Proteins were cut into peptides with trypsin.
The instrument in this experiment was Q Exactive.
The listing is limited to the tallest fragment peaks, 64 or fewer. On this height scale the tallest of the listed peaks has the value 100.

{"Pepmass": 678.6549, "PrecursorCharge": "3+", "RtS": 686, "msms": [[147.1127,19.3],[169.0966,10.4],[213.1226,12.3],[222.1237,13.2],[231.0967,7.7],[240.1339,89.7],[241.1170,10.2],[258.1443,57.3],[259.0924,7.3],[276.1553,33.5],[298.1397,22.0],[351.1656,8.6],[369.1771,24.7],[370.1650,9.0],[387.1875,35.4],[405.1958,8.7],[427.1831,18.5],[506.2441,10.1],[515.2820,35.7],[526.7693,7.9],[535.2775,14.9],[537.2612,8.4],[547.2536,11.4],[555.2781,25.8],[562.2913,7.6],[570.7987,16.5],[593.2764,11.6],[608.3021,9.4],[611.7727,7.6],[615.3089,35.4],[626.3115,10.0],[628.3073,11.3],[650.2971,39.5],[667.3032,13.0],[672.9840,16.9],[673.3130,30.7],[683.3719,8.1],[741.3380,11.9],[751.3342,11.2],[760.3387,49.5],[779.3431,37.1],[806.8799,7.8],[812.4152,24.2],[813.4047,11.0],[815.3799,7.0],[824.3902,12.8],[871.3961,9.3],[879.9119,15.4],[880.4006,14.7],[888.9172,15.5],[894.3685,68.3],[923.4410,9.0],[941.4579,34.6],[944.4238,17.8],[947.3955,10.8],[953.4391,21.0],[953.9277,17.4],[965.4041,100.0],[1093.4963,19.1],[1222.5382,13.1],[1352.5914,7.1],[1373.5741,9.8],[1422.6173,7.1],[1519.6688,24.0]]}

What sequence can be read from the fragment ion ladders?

Precursor m/z 678.6549, charge 3+, neutral mass 2032.943 Da.

y-ion ladder, read starting at the C-terminus, from H2O plus a proton (19.018):
y1 147.1127: +128.0949 = K
y2 276.1553: +129.0426 = E
y3 405.1958: +129.0405 = E
y4 506.2441: +101.0483 = T
y5 593.2764: +87.0323 = S
y6 650.2971: +57.0207 = G
y7 779.3431: +129.0460 = E
y8 894.3685: +115.0254 = D
y9 965.4041: +71.0356 = A
y10 1093.4963: +128.0922 = K
y11 1222.5382: +129.0419 = E
y13 1422.6173: +200.0791 = possibly A + E (order not shown)
y14 1519.6688: +97.0515 = P
From the last y ion to the whole peptide (MH+): 514.28 = a gap that this step does not resolve

From a start of one proton (1.007), the b ions read from the N-terminal end:
b2 258.1443: +257.1370 = possibly E + K, or R + T (order not shown)
b3 387.1875: +129.0432 = E
b4 515.2820: +128.0945 = K
b6 683.3719: +168.0899 = possibly A + P (order not shown)
b7 812.4152: +129.0433 = E
b8 941.4579: +129.0427 = E

Between the cleavages of b 683.3719 and y 1422.6173, by the precursor mass: 71.03 = A

The steps fix {257.1370}EKPAEEKADEGSTEEK, where a mass stands for residues that they leave open.

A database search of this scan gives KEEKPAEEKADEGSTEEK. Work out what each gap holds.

- KE: calculated 257.138, observed 257.1370
Total: 2032.944 Da calculated, 2032.943 Da from the precursor.

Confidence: very strong
Annotated peaks: 965.4041 (y9); 240.1339 (b2-H2O); 894.3685 (y8); 258.1443 (b2); 760.3387 (y14++); 650.2971 (y6); 779.3431 (y7); 515.2820 (b4); 387.1875 (b3); 941.4579 (b8); 276.1553 (y2); 673.3130 (p-NH3+++ isotope); 555.2781 (int. PAEEK); 369.1771 (b3-H2O); 812.4152 (b7); 1519.6688 (y14); 298.1397 (int. PAE); 953.4391 (y17++); 147.1127 (y1); 1093.4963 (y10); 427.1831 (int. PAEE); 944.4238 (b17++); 672.9840 (p-NH3+++); 570.7987 (b10++); 888.9172 (y16++); 879.9119 (b16++); 535.2775 (b9++); 880.4006 (y16-NH3++); 1222.5382 (y11); 824.3902 (y15++); 593.2764 (y5); 547.2536 (y10++); 628.3073 (b11++); 751.3342 (y14-H2O++); 947.3955 (y9-H2O); 169.0966 (int. PA); 241.1170 (b2-NH3); 506.2441 (y4); 626.3115 (int. PAEEKA); 871.3961 (b16-NH3++); 923.4410 (b8-H2O); 370.1650 (b3-NH3); 405.1958 (y3); 683.3719 (b6); 526.7693 (b9-NH3++); 806.8799 (b15-NH3++); 231.0967 (int. TE); 562.2913 (b10-NH3++); 611.7727 (y11++); 259.0924 (int. EE); 1422.6173 (y13); 815.3799 (b15++)